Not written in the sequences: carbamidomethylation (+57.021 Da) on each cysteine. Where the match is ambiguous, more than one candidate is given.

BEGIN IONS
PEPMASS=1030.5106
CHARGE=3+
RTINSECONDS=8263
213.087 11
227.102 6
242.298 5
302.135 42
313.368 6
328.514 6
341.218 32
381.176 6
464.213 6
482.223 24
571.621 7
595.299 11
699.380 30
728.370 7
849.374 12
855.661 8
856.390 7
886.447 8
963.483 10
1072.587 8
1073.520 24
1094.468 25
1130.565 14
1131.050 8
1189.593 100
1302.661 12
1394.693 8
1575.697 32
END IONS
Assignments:
| m/z | ion |
|---|---|
| 227.10 | PE internal |
| 341.22 | y3 |
| 381.18 | b4 |
| 464.21 | b5-18 |
| 482.22 | b5 |
| 595.30 | y10(2+) |
| 699.38 | y6 |
| 963.48 | y8 |
| 1189.59 | y10 |
| 1302.66 | y11 |
| 1575.70 | b15 |
Proposed peptide: GPPETPFEGGTYNLDIVIPETYPFNPPK (confidence 0.90)
Modifications: none; Elemental formula: C145H209N31O44; Bond coverage: 8 of 27; Taxon: Nematostella vectensis; Order not shown by the fragments: G1-E4, P6-D15, I16-V17, P19-E20, T21-Y22, P23-N25, P26-K28

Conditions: Source organism: Nematostella vectensis. Digestion enzyme: trypsin. The instrument in this experiment was Q Exactive; ions were fragmented by HCD.